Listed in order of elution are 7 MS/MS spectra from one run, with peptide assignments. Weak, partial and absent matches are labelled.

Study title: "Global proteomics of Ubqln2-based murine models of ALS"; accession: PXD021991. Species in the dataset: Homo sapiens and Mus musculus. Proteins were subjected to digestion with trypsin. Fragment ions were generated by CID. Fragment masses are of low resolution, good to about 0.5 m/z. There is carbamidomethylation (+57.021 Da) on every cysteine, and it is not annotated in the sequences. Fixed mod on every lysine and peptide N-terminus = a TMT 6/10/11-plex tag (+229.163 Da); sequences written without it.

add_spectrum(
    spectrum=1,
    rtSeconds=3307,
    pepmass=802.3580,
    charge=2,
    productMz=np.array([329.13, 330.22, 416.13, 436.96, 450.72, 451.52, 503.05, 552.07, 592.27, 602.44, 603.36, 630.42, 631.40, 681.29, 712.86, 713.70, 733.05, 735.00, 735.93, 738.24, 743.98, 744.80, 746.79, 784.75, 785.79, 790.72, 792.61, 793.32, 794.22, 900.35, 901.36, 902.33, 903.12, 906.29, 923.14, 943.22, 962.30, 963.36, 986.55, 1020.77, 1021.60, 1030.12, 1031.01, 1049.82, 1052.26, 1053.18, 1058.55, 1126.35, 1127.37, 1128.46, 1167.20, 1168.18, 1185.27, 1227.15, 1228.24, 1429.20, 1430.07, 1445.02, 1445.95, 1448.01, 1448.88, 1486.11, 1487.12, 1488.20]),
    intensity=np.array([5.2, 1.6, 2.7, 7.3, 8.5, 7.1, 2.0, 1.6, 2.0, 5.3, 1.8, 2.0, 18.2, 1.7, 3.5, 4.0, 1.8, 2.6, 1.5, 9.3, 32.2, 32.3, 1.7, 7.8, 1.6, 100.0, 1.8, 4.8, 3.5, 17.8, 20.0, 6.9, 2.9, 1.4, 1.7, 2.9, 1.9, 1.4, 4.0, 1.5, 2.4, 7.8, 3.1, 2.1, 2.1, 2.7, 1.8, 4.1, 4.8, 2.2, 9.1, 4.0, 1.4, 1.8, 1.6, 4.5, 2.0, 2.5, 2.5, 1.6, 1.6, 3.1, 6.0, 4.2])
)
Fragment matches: y3 +FDR (436.96), y9 (1053.18), b8 (1052.26), b9 +D (1167.20), b11 +FD (1429.20), b9 isotope (1168.18), b11 isotope (1430.07)
Sequences that fit: {"FSSGGEEEDFDR": "90%"}

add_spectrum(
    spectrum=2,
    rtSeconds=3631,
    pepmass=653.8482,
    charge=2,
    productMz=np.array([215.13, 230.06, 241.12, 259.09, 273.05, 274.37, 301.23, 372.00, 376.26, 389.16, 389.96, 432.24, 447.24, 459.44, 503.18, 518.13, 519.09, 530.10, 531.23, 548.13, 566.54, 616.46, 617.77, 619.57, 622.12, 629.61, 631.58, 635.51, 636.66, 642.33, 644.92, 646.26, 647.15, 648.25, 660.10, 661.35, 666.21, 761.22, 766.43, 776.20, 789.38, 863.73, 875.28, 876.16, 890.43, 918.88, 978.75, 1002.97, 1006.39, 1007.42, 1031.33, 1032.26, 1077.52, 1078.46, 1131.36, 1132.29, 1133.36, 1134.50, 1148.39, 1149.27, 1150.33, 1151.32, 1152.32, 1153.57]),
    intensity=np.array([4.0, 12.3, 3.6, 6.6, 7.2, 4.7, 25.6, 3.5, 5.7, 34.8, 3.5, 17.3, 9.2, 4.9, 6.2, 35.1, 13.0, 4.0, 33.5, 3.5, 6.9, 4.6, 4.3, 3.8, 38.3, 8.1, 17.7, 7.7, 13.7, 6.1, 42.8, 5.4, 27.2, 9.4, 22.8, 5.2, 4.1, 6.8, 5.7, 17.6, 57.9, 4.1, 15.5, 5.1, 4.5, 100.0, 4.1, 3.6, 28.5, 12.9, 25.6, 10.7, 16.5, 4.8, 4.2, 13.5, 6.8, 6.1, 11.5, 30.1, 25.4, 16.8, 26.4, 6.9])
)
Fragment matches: y3 +ITR (389.16), y4 +E (518.13), y5 +E (647.15), y6 +E (776.20), y7 +V (875.28), y8 +M (1006.39), b1 +A (301.23), b2 +M (432.24), b3 +V (531.23), b4 +E (660.10), b5 +E (789.38), b7 +EI (1031.33), b8 +T (1132.29), y2-17 (259.09), b4-18 (642.33), a1 (273.05), a3 (503.18), precursor-18^2 (644.92), y3 isotope (389.96), y4 isotope (519.09), y5 isotope (648.25), y7 isotope (876.16), y8 isotope (1007.42), b7 isotope (1032.26), b8 isotope (1133.36)
Sequences that fit: {"AMVEEEITR": "99%"}

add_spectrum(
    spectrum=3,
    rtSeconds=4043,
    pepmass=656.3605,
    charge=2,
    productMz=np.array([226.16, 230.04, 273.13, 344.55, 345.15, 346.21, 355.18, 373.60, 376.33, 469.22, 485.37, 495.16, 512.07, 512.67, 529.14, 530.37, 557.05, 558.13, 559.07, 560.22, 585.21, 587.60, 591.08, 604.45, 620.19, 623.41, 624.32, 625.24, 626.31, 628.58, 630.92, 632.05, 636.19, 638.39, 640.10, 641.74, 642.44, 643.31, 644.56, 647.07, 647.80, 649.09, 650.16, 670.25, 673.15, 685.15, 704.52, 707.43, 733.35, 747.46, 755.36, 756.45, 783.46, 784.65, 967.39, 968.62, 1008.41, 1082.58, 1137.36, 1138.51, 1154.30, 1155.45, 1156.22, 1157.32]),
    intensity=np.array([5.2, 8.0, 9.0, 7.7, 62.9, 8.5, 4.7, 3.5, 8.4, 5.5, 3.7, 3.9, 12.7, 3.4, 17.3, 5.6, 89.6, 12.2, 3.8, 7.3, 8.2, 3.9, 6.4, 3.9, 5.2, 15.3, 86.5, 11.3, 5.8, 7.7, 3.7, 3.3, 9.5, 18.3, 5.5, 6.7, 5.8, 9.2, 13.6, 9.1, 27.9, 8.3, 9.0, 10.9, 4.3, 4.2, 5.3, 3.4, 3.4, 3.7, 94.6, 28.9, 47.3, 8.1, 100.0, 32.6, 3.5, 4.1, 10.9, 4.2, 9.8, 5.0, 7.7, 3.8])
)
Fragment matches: y6 (755.36), y8 +PD (967.39), b1 +D (345.15), b3 +PD (557.05), b4 +L (670.25), b5 +L (783.46), b7 +PQ (1008.41), b8 +E (1137.36), y4-17 (512.07), y4 or a3 (529.14), precursor-18^2 (647.07), b3 isotope (558.13), y6 isotope (756.45), b5 isotope (784.65), b8 isotope (1138.51)
Sequences that fit: {"DPDLLPQER": "95%"}

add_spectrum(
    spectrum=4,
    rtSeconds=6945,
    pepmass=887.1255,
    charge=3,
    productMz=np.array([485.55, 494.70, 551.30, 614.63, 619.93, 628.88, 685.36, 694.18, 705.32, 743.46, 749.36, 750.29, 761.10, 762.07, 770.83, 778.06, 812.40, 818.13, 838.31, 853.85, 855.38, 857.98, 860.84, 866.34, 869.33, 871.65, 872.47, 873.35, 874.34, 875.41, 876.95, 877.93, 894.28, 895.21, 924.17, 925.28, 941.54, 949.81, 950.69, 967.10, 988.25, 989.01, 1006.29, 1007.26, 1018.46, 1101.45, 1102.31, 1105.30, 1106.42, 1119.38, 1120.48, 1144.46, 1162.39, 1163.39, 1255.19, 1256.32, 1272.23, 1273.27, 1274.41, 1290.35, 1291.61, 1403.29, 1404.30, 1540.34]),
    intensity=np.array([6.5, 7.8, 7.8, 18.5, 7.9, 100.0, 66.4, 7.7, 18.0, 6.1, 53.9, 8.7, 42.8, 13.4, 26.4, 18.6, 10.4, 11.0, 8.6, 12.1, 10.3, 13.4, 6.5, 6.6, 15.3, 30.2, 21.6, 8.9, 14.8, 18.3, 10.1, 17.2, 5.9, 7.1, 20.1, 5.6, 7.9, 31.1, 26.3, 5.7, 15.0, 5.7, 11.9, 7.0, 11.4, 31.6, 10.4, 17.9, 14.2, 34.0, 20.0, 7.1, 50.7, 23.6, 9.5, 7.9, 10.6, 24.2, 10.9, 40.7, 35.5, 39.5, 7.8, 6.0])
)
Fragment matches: y7 (761.10), y9 +EQ (1018.46), y10 +S (1105.30), y11 +G (1162.39), y12 +Q (1290.35), y13 +I (1403.29), y14^2 +H (770.83), y16^2 +TI (877.93), y17^3 +S (614.63), b4 (705.32), b5 +L (818.13), b7 +ST (1006.29), b8 +I (1119.38), b9^2 +H (628.88), b10^2 +I (685.36), b11^2 +Q (749.36), b12^2 +G (778.06), b15^2 +SEQ (949.81), y11-18 (1144.46), b7-18 (988.25), b8-18 (1101.45), b13-18^2 (812.40), b14-18^2 (876.95), y7 isotope (762.07), b7 isotope (1007.26), b8-18 isotope (1102.31), b8 isotope (1120.48), y11 isotope (1163.39), y13 isotope (1404.30)
Sequences that fit: {"SMQELSTIHIQGSEQPSLTTSR": "50%", "SMQELSTLHIQGSEQPSLTTSR": "50%"}
The sequence fits with Ile and with Leu.

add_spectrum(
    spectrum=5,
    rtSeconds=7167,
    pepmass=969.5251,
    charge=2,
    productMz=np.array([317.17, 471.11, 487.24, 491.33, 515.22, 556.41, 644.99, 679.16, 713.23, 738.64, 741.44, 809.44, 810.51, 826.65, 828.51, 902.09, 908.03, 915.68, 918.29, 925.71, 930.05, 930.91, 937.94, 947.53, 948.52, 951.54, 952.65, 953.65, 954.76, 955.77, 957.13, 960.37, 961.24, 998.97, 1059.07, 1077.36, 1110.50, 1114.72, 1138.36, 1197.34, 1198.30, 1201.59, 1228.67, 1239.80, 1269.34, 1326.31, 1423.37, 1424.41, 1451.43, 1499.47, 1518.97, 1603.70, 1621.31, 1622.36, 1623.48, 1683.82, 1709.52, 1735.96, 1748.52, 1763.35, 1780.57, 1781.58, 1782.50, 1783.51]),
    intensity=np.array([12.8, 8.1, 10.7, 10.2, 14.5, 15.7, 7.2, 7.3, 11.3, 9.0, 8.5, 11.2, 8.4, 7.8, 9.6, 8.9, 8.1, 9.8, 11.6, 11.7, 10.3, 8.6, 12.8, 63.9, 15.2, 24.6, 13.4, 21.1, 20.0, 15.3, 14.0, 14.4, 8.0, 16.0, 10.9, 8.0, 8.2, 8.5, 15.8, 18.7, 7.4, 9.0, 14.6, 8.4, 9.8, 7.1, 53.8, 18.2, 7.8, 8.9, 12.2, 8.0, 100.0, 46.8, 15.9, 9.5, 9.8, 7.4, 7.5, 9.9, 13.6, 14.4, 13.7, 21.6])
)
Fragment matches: y7 (809.44), y10 +STI (1110.50), y11 +S (1197.34), y12 +E (1326.31), y13 +P (1423.37), b1 +S (317.17), b3 +PT (515.22), y4-17 (471.11), b11-18 (1269.34), a3 (487.24), a5 (713.23), precursor-18^2 (960.37), y11 isotope (1198.30), y13 isotope (1424.41)
Sequences that fit: {"SPTPESSTIASYVTLR": "99%"}

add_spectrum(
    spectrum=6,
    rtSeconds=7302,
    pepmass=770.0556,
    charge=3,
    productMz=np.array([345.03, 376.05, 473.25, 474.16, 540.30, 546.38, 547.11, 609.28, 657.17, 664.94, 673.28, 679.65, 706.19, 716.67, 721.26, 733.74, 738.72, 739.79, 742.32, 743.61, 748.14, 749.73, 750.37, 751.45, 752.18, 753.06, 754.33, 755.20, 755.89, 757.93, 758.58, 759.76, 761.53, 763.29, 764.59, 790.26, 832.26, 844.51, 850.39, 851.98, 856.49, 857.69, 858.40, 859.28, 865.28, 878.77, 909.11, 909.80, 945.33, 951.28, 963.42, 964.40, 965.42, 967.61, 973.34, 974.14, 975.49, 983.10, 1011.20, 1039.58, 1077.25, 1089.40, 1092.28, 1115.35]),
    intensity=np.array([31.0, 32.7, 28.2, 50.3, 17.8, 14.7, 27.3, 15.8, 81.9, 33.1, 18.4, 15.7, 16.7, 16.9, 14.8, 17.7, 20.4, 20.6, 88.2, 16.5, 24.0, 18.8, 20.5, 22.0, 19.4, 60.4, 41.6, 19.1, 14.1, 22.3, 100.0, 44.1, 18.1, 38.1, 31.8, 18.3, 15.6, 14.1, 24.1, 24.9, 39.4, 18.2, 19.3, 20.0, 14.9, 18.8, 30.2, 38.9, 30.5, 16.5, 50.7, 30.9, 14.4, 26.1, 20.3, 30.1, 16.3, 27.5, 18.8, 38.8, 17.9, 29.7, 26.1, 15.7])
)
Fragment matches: y3 +LGR (345.03), y4 +E (474.16), y9 (973.34), y12^2 +EQD (673.28), b5 (763.29), b6 +S (850.39), b7 +I (963.42), b8 +E (1092.28), b6-18 (832.26), b15-18^2 (909.11), y8 or y16^2 (858.40), b7 isotope (964.40)
Sequences that fit: {"AYEAVSIEQDDSPSLELGR": "90%"}

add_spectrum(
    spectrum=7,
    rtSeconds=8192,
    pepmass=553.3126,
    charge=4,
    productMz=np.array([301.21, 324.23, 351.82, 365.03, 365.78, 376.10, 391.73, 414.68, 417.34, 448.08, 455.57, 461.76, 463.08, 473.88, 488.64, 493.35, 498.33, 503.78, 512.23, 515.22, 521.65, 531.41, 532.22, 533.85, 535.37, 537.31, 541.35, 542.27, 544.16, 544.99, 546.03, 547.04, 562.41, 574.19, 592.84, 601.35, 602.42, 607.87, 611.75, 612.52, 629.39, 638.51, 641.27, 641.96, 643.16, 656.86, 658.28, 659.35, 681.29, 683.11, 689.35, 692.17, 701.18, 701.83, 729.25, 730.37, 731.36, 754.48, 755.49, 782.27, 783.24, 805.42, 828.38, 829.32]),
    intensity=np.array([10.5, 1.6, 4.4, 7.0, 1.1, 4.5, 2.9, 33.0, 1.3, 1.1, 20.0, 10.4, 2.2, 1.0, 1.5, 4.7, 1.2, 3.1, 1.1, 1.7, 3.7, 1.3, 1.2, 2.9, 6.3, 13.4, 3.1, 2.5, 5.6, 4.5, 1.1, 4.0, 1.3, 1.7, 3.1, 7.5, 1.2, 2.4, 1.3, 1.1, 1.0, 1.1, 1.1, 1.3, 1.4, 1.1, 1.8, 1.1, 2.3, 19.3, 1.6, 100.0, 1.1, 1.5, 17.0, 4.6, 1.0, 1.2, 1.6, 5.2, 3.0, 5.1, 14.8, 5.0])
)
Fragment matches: y1 +K (376.10), y3 +PQ (601.35), y3^2 (301.21), y9^2 (607.87), y11^2 +PA (692.17), b5 (729.25), b6 +V (828.38), b6^2 (414.68), b14^2 (805.42), y3 isotope (602.42), b5 isotope (730.37), b6 isotope (829.32)
Sequences that fit: {"DEALAVPAGNPLMTPQK": "99%"}